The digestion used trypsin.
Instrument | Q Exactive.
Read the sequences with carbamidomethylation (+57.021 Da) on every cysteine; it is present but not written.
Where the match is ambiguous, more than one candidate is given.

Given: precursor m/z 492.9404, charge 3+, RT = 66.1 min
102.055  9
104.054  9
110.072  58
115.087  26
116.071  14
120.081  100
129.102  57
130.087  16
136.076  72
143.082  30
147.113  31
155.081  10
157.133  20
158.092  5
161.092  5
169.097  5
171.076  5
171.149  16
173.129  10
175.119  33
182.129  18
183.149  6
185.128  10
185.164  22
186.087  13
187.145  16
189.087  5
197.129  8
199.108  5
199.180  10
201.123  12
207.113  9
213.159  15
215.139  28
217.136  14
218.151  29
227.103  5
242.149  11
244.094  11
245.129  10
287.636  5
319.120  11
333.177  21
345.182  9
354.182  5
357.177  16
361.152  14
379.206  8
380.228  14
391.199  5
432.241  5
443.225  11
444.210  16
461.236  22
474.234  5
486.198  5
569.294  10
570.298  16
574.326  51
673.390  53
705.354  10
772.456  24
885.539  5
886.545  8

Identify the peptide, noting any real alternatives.
AAANYTLVVLQDAK
How sure: 99%
Also possible: none close

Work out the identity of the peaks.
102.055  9 unassigned
104.054  9 unassigned
110.072  58 unassigned
115.087  26 a2
116.071  14 unassigned
120.081  100 unassigned
129.102  57 y1-H2O
130.087  16 y1-NH3
136.076  72 imm. Y
143.082  30 b2
147.113  31 y1
155.081  10 unassigned
157.133  20 unassigned
158.092  5 unassigned
161.092  5 unassigned
169.097  5 unassigned
171.076  5 unassigned
171.149  16 unassigned
173.129  10 unassigned
175.119  33 unassigned
182.129  18 unassigned
183.149  6 unassigned
185.128  10 unassigned
185.164  22 unassigned
186.087  13 unassigned
187.145  16 unassigned
189.087  5 unassigned
197.129  8 unassigned
199.108  5 unassigned
199.180  10 unassigned
201.123  12 y2-NH3
207.113  9 unassigned
213.159  15 unassigned
215.139  28 unassigned
217.136  14 unassigned
218.151  29 y2
227.103  5 unassigned
242.149  11 unassigned
244.094  11 unassigned
245.129  10 unassigned
287.636  5 unassigned
319.120  11 unassigned
333.177  21 y3
345.182  9 unassigned
354.182  5 unassigned
357.177  16 internal LQD
361.152  14 unassigned
379.206  8 unassigned
380.228  14 unassigned
391.199  5 unassigned
432.241  5 unassigned
443.225  11 y4-H2O
444.210  16 y4-NH3
461.236  22 y4
474.234  5 unassigned
486.198  5 unassigned
569.294  10 unassigned
570.298  16 unassigned
574.326  51 y5
673.390  53 y6
705.354  10 b7
772.456  24 y7
885.539  5 y8
886.545  8 unassigned

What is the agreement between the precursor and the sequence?
The calculated m/z comes out at 492.9401, for an error of +0.7 ppm.